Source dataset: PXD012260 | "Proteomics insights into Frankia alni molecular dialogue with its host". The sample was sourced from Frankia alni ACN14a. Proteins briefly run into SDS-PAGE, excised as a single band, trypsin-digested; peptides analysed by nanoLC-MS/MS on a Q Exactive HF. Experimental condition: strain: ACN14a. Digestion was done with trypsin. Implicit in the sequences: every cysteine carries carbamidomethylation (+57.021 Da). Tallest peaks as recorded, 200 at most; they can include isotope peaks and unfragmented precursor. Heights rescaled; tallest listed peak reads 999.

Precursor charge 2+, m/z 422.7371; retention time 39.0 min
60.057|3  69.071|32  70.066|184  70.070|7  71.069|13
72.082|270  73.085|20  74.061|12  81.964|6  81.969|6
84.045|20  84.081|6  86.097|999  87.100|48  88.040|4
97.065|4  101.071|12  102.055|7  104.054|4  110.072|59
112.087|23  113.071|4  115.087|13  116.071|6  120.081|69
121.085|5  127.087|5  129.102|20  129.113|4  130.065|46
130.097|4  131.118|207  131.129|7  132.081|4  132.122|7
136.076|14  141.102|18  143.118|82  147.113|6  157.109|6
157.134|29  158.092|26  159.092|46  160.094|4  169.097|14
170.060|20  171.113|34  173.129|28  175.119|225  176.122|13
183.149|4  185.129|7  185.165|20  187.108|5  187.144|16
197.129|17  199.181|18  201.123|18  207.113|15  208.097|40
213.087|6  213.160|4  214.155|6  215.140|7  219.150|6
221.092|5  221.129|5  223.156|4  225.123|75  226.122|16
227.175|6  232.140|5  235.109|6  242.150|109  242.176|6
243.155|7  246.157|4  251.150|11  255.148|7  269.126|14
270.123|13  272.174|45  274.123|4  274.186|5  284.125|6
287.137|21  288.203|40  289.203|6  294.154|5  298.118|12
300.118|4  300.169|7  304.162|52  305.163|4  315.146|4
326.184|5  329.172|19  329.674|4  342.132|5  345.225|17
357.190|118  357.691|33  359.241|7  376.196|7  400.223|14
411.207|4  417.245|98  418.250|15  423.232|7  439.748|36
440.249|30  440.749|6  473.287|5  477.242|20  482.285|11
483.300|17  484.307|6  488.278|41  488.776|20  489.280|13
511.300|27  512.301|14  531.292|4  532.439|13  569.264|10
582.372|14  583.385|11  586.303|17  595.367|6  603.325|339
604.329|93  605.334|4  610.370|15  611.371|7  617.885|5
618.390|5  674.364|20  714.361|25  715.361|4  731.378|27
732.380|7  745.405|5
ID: VAWELAR (prob. 70%)
Measured neutral mass: 843.460 Da
Peak annotations: 72.08 (V immonium), 73.09 (V immonium 13C), 84.05 (E-H2O immonium), 86.10 (L/I immonium), 87.10 (L/I immonium 13C), 102.06 (E immonium), 112.09 (R-NH3 immonium), 129.11 (R immonium), 143.12 (a2+), 157.11 (y1-H2O+), 157.13 (internal LA-CO), 158.09 (y1-NH3+), 159.09 (W immonium), 160.09 (W immonium 13C), 171.11 (b2+), 175.12 (y1+), 176.12 (y1+ 13C), 185.13 (internal LA), 246.16 (y2+), 329.17 (y5-NH3++), 329.67 (y5-NH3++ 13C), 357.19 (b3+), 359.24 (y3+), 488.28 (y4+), 489.28 (y4+ 13C), 674.36 (y5+), 745.41 (y6+)